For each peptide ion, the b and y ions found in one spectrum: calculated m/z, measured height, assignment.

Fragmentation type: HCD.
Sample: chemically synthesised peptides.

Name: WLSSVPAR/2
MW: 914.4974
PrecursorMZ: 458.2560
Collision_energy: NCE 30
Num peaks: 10
175.12 54 y1
246.16 3 y2
300.17 67 b2
343.21 134 y3
387.20 11 b3
442.28 43 y4
529.31 141 y5
616.34 999 y6
670.36 27 b6
729.43 258 y7

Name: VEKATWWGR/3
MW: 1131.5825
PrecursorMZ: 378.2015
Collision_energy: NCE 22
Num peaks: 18
175.12 48 y1
209.61 68 y3 2+
229.12 113 b2
232.14 458 y2
265.15 17 b5 2+
302.65 47 y4 2+
357.21 11 b3
358.19 81 b6 2+
418.22 999 y3
428.25 34 b4
451.23 15 b7 2+
452.74 469 y7 2+
517.26 733 y8 2+
529.30 99 b5
604.30 203 y4
705.35 139 y5
715.38 85 b6
776.38 252 y6

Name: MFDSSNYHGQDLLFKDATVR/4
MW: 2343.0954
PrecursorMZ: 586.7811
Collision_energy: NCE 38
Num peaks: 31
175.12 295 y1
274.19 55 y2
279.12 84 b2
345.20 129 y6 2+
375.24 89 y3
394.14 31 b3
418.73 144 y7 2+
446.27 726 y4
475.28 67 y8 2+
500.60 50 y13 3+
531.82 90 y9 2+
554.96 17 y14 3+
561.30 999 y5
589.33 13 y10 2+
621.98 18 y16 3+
681.87 179 y12 2+
689.39 612 y6
738.36 14 y19 3+
750.40 279 y13 2+
831.93 45 y14 2+
836.46 756 y7
888.96 13 y15 2+
932.47 45 y16 2+
949.55 232 y8
975.99 51 y17 2+
1033.50 43 y18 2+
1062.63 103 y9
1177.66 70 y10
1305.72 36 y11
1362.74 160 y12
1499.80 17 y13

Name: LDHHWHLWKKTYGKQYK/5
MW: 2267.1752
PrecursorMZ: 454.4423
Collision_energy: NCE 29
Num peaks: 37
147.11 999 y1
219.62 32 y3 2+
229.12 459 b2
252.12 51 b4 2+
283.67 39 y4 2+
310.18 382 y2
312.18 100 y5 2+
339.19 115 y8 3+
345.16 35 b5 2+
366.18 216 b3
375.85 32 b8 3+
393.71 237 y6 2+
413.69 344 b6 2+
438.23 465 y3
443.92 114 y10 3+
444.23 593 y7 2+
461.25 207 b10 3+
470.23 124 b7 2+
481.61 408 y11 3+
503.24 142 b4
508.28 335 y8 2+
527.30 427 y12 3+
549.28 77 b12 3+
566.33 109 y4
568.29 359 b13 3+
572.33 332 y9 2+
589.32 295 y13 3+
610.99 69 b14 3+
623.35 424 y5
635.01 402 y14 3+
665.37 336 y10 2+
721.91 183 y11 2+
786.41 189 y6
790.44 64 y12 2+
826.37 75 b6
887.46 183 y7
1015.56 76 y8

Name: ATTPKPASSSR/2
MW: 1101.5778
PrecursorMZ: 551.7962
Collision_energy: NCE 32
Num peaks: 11
173.09 70 b2
175.12 52 y1
302.66 83 y6 2+
366.70 82 y7 2+
415.23 397 y8 2+
465.75 279 y9 2+
507.25 51 y5
604.30 999 y6
732.40 89 y7
829.45 604 y8
930.50 73 y9

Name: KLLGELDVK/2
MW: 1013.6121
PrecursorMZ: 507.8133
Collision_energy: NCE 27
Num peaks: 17
147.11 323 y1
242.19 174 b2
246.18 613 y2
355.27 118 b3
361.21 71 y3
385.23 9 b7 2+
387.22 14 y7 2+
412.29 17 b4
474.29 85 y4
541.33 65 b5
603.33 35 y5
654.42 41 b6
660.36 375 y6
769.45 609 b7
773.44 999 y7
868.51 270 b8
886.52 668 y8

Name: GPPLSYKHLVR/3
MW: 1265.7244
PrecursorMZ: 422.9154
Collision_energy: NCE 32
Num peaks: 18
155.08 540 b2
175.12 252 y1
252.13 36 b3
262.67 123 y4 2+
274.19 104 y2
326.72 71 y5 2+
365.22 8 b4
387.27 241 y3
408.25 74 y6 2+
451.76 449 y7 2+
508.31 432 y8 2+
524.33 711 y4
556.83 969 y9 2+
605.36 10 y10 2+
652.43 345 y5
815.49 268 y6
902.52 999 y7
1015.60 240 y8

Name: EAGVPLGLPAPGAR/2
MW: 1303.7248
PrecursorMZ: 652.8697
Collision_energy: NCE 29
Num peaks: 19
175.12 3 y1
201.09 29 b2
258.11 227 b3
357.18 104 b4
400.23 32 y4
454.23 6 b5
471.27 9 y5
474.78 277 y10 2+
524.32 10 y11 2+
567.31 9 b6
568.32 367 y6
624.34 4 b7
681.40 24 y7
737.42 14 b8
738.43 174 y8
851.51 41 y9
948.56 999 y10
1047.63 3 y11
1104.65 11 y12

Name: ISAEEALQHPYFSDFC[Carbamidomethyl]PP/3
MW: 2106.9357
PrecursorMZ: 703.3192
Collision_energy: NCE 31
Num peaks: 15
116.07 81 y1
201.12 47 b2
213.12 999 y2
373.15 24 y3
401.20 15 b4
530.25 28 b5
601.28 36 b6
714.37 12 b7
794.87 37 b14 2+
979.48 45 b9
1076.54 9 b10
1239.60 10 b11
1386.67 17 b12
1588.73 23 b14
1735.80 19 b15

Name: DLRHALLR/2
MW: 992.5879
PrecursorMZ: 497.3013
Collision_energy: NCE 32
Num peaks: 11
175.12 136 y1
353.70 17 b6 2+
383.25 20 y6 2+
385.22 42 b3
410.25 14 b7 2+
439.79 999 y7 2+
472.32 14 y4
593.32 19 b5
609.38 119 y5
706.40 66 b6
819.48 64 b7

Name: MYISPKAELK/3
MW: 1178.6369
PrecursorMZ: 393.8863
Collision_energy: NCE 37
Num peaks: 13
147.11 983 y1
260.20 999 y2
294.69 40 y5 2+
295.11 130 b2
343.22 535 y6 2+
386.73 270 y7 2+
389.24 208 y3
443.27 56 y8 2+
460.28 936 y4
588.37 531 y5
685.42 714 y6
772.46 600 y7
885.54 53 y8

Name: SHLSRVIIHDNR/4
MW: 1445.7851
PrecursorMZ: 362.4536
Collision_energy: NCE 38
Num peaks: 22
175.12 278 y1
225.10 384 b2
271.13 185 y4 2+
289.16 999 y2
291.16 228 b5 2+
327.67 16 y5 2+
338.18 56 b3
340.70 128 b6 2+
370.54 15 y9 3+
397.24 35 b7 2+
404.19 398 y3
408.24 18 y10 3+
453.78 9 b8 2+
541.25 268 y4
555.31 52 y9 2+
581.32 82 b5
611.85 12 y10 2+
654.33 93 y5
680.38 65 b6
767.42 35 y6
793.47 35 b7
866.48 16 y7